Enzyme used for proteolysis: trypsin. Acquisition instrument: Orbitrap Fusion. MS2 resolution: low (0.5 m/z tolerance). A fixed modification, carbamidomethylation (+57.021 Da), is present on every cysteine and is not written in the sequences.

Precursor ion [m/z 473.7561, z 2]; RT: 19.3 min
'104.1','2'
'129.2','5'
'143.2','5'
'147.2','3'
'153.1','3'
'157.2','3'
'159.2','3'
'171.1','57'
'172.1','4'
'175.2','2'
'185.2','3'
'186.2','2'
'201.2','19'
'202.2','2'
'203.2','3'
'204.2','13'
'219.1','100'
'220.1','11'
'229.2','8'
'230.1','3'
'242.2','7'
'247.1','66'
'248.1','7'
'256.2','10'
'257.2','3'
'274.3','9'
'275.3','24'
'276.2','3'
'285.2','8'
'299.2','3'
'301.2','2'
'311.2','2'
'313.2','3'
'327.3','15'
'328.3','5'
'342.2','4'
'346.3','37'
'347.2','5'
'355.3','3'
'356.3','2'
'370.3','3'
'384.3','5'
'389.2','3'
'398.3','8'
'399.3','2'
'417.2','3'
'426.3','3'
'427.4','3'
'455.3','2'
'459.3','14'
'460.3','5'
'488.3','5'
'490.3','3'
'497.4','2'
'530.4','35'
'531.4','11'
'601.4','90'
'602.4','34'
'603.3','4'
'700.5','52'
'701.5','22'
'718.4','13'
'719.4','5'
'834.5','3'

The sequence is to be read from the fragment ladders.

The precursor ion (m/z 473.7561, charge 2+) has a neutral mass of 945.498 Da.

In the y series, reading runs from the C-terminus and begins at water plus a proton (19.018):
y1 147.2: +128.2 = K/Q
y2 204.2: +57.0 = G
y3 275.3: +71.1 = A
y5 459.3: +184.0 = a gap that fits A + L/I, or P + S (order open)
y6 530.4: +71.1 = A
y7 601.4: +71.0 = A
y8 700.5: +99.1 = V
Intact peptide (MH+) less the final y ion: 246.0 = a gap that fits D + M, or F + V, or M(+15.99) + V (order open)

The b series is read from the N-terminus and starts from a proton (1.007):
b2 247.1: +246.1 = a gap that fits D + M, or F + V, or M(+15.99) + V (order open)
b4 417.2: +170.1 = a gap that fits A + V, or G + L/I (order open)
b5 488.3: +71.1 = A

Reading, N- to C-terminus: (246.1 Da)VAA(184.0 Da)AG(K/Q) (unresolved stretches are given as masses).

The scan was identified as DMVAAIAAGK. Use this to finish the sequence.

The gap of 246.1 is DM, calculated 246.067.
The gap of 184.0 is IA, calculated 184.121.
The peptide's calculated mass is 945.495 Da.

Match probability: 0.99
Identified fragments:
147.2  y(1)
204.2  y(2)
275.3  y(3)
459.3  y(5)
530.4  y(6)
601.4  y(7)
700.5  y(8)
247.1  b(2)
417.2  b(4)
488.3  b(5)
129.2  y(1)-H2O
229.2  b(2)-H2O
219.1  a(2)
389.2  a(4)
346.3  y(4) or b(3)
104.1  Imm-M
531.4  y(6) M+1
602.4  y(7) M+1
701.5  y(8) M+1